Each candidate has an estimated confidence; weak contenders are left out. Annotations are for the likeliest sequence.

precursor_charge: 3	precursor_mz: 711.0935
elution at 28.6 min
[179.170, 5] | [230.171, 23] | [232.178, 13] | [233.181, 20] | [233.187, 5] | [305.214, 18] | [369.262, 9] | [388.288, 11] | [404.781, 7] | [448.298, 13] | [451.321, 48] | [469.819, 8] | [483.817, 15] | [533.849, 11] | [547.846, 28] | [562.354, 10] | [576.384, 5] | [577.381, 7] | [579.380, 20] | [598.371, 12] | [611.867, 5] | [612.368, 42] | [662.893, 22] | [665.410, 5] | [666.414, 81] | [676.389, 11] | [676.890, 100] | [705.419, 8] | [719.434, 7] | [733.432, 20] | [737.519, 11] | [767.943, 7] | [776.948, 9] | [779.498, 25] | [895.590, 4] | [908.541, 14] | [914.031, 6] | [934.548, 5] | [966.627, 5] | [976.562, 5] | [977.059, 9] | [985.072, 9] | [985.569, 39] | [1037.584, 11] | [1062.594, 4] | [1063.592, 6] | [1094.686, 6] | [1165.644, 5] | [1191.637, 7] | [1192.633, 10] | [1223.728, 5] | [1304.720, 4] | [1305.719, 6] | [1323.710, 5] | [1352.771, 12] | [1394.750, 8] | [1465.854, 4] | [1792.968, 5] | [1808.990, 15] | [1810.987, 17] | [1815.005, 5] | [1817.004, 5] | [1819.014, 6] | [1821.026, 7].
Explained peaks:
- 451.321: y1 +K[+304.2071]
- 579.380: y2 +Q
- 666.414: y3 +S
- 779.498: y4 +I
- 908.541: y5 +E
- 1037.584: y6 +E
- 1165.644: y7 +Q
- 1323.710: y9 +SA
- 1394.750: y10 +A
- 737.519: b1 +[+304.2071]-K[+304.2071]
- 369.262: b1++
- 404.781: b2++ +A
- 895.590: b3 +S
- 448.298: b3++
- 966.627: b4 +A
- 483.817: b4++
- 1094.686: b5 +Q
- 547.846: b5++
- 1223.728: b6 +E
- 612.368: b6++
- 1352.771: b7 +E
- 676.890: b7++
- 1465.854: b8 +I
- 733.432: b8++
- 776.948: b9++ +S
- 562.354: y2-NH3
- 767.943: b9-H2O++
- 705.419: p-NH3+++
- 305.214: tag ion
Leading candidate: [+304.2071]-K[+304.2071]ASAQEEISQK[+304.2071]
Est. probability: 0.99
Modifications: a TMTpro tag on the N-terminus, a TMTpro tag on K1 and a TMTpro tag on K11
Elemental formula: C74[13C]21H162N18[15N]6O29
Matched intensity: 62%
Protein's organism: Mus musculus
Residues whose order the peaks leave open: none

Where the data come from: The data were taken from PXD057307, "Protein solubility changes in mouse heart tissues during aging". The biological source of the sample is Mus musculus. Enzymatic digestion was performed using trypsin. Which instrument and fragmentation? Q Exactive HF and HCD.